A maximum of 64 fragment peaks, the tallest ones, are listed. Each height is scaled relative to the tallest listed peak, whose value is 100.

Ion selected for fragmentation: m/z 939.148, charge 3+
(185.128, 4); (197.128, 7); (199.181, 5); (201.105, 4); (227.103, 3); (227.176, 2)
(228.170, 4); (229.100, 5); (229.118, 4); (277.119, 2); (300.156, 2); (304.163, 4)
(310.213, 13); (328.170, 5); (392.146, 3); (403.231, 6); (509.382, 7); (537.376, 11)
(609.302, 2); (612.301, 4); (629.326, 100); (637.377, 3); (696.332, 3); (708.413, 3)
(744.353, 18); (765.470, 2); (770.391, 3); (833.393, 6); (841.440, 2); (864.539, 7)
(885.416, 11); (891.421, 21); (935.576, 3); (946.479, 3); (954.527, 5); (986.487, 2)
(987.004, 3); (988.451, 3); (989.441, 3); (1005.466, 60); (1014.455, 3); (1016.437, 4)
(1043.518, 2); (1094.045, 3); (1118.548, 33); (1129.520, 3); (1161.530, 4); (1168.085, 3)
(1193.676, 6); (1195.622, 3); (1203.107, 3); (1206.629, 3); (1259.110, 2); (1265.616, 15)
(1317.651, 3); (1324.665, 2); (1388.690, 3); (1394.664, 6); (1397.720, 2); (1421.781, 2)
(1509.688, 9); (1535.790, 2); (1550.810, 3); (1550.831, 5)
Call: KVPVLPMVAGGSGLDEFINFDPEVER, 0.99
Mods: none; Chemical formula: C127H199N31O39S; Theoretical neutral mass: 2814.4262 Da; Matched intensity: 77%; Backbone bonds with an ion: 16 of 25; Protein match: Acetolactate synthase catalytic subunit, mitochondrial (ILV2, P07342); Residues: 648-673; Measured neutral mass: 2814.422 Da; Order not fixed by the main ion series: K1-V2, P3-L5, P6-M7, G10-G13, P22-E23, E25-R26
Peak assignments: 197.128 internal-VP | 201.105 internal-PM-CO | 227.103 internal-PE | 228.170 b2 | 229.100 internal-PM | 229.118 internal-LD | 277.119 internal-EF | 304.163 y2 | 310.213 internal-PVL | 328.170 internal-PMV | 392.146 internal-DEF | 403.231 y3 | 509.382 a5 | 537.376 b5 | 612.301 y5-NH3 | 629.326 y5 | 637.377 internal-PVLPMV | 744.353 y6 | 765.470 b7 | 864.539 b8 | 891.421 y7 | 935.576 b9 | 1005.466 y8 | 1118.548 y9 | 1193.676 b13 | 1265.616 y10 | 1394.664 y11 | 1421.781 b15 | 1509.688 y12 | 1550.831 b16

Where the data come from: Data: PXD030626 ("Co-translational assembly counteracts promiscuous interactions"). The sample material stems from Saccharomyces cerevisiae. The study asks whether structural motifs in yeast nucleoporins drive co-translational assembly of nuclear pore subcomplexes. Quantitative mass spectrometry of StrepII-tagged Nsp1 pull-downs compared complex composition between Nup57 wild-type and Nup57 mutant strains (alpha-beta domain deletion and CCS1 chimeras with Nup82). Sample conditions: material: affinity pull-down eluate. Digestion: trypsin. Instrument for these spectra: Orbitrap Fusion Lumos. The peak lists were processed by MaxQuant, which moves fragments of known charge to their 1+ m/z.